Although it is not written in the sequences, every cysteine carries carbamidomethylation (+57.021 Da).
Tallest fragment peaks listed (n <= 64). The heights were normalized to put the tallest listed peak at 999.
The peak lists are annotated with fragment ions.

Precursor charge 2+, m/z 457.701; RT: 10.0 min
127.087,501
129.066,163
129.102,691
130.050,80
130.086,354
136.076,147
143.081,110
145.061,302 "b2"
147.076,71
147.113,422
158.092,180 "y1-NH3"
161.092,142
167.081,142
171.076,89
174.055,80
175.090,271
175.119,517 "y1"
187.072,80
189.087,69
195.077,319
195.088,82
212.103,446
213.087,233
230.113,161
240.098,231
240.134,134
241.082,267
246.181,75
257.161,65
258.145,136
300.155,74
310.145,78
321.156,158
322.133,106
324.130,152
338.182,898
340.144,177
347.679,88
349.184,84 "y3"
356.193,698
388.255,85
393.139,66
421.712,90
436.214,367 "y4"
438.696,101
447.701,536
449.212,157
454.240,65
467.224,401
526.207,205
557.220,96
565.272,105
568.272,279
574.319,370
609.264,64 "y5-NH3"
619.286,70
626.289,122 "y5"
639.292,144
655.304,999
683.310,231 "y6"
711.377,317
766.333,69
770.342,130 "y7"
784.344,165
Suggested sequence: SGSGW(+3.99)SSSR 40%
Measured neutral mass: 913.387 Da

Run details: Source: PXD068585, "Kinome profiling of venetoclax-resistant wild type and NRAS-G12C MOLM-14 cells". Origin (species): Homo sapiens. Conditions of this sample: strain: MOLM-14; material: cells; genotype: NRAS G12C; extract: multiplexed kinase inhibitor bead enrichment. Peptides were produced with trypsin as the protease. Which instrument and fragmentation? Q Exactive HF and HCD.